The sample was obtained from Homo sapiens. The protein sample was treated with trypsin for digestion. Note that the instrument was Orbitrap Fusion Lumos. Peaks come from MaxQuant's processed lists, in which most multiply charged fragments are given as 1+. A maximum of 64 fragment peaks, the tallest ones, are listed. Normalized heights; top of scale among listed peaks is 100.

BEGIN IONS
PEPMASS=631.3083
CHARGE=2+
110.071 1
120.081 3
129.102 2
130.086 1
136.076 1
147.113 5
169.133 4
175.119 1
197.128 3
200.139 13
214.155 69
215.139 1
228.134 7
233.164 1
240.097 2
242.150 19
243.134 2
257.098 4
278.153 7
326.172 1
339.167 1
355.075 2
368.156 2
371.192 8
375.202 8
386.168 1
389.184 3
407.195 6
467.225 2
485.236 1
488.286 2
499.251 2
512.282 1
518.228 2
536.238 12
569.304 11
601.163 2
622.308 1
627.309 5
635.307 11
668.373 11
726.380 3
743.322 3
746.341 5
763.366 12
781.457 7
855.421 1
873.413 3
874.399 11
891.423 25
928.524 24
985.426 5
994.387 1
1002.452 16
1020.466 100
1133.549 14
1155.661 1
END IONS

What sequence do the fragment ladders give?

Neutral precursor mass: 1260.602 Da, from m/z 631.3083 at charge 2+.

From the C-terminus, the y series, with water plus one proton (19.018) as its origin:
y1 147.113: +128.095 = K
y2 278.153: +131.040 = M
y3 407.195: +129.042 = E
y4 536.238: +129.043 = E
y5 635.307: +99.069 = V
y6 763.366: +128.059 = Q
y7 891.423: +128.057 = Q
y8 1020.466: +129.043 = E
y9 1133.549: +113.083 = L/I
What is left from the last y ion to MH+: 128.06 = A with the terminal +57.02

b series from the N-terminal end, starting value H+ (1.007):
b2 242.150: +241.143 = possibly L/I + Q
b3 371.192: +129.042 = E
b4 499.251: +128.059 = Q
b5 627.309: +128.058 = Q
b6 726.380: +99.071 = V
b7 855.421: +129.041 = E
Step from the final b ion to the whole peptide (MH+ - H2O): 388.18 = a stretch that the mass alone does not identify

Match: (+57.02)-ALEQQVEEMK, calculated mass 1260.602 Da. The masses do not tell L from I, so that choice is not read from the ladders.

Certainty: highly likely
Interpreted peaks: y8 (1020.466); a2 (214.155); y7 (891.423); b2 (242.150); y8-18 (1002.452); y9 (1133.549); internal QV-28 (200.139); y4 (536.238); y6 (763.366); y7-17 (874.399); y5 (635.307); b3 (371.192); internal QV (228.134); y2 (278.153); y3 (407.195); y1 (147.113); y6-17 (746.341); b5 (627.309); y7-18 (873.413); b6 (726.380); y3-18 (389.184); y1-18 (129.102); internal EQQ-18 (368.156); b4 (499.251); y4-18 (518.228); internal LE (243.134); internal EQQ (386.168); y1-17 (130.086); internal EQQV (485.236); internal LE-28 (215.139); prec-18^2 (622.308); b7 (855.421)